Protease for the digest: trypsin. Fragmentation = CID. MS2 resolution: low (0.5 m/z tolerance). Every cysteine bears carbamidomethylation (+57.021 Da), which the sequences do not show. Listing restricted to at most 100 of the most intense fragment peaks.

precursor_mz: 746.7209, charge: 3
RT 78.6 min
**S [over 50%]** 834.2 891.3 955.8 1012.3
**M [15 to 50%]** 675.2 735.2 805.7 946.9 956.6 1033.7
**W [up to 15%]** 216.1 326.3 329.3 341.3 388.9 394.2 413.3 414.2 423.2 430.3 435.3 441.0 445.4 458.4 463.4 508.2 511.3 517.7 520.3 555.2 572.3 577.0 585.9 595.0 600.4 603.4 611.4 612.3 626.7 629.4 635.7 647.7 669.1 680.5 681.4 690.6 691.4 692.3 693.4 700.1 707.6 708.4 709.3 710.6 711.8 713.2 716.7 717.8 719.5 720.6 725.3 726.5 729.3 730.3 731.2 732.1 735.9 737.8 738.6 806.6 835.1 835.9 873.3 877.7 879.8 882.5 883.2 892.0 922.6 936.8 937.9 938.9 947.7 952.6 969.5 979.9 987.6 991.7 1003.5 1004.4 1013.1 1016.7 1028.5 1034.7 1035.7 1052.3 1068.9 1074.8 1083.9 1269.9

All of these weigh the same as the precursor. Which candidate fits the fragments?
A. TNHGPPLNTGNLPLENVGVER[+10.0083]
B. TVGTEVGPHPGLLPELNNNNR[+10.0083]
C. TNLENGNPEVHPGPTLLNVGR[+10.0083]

TNLENGNPEVHPGPTLLNVGR[+10.0083], candidate C.

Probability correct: 99%
Peak labels: 891.3 -> y17(2+), 955.8 -> y18(2+), 1012.3 -> y19(2+), 834.2 -> y16(2+), 1033.7 -> y10, 946.9 -> y18-H2O(2+) or y18-NH3(2+), 675.2 -> y19(3+), 805.7 -> y15(2+), 1034.7 -> y10 iso1, 635.7 -> y12(2+), 577.0 -> y11-H2O(2+), 517.7 -> y10(2+), 1003.5 -> y19-NH3(2+) or y19-H2O(2+), 729.3 -> b14(2+), 555.2 -> b5-NH3, 725.3 -> b7-H2O, 700.1 -> y13(2+), 585.9 -> y11(2+), 329.3 -> b3, 612.3 -> b6-NH3, 216.1 -> b2, 572.3 -> b5, 458.4 -> b4, 681.4 -> y6, 629.4 -> b6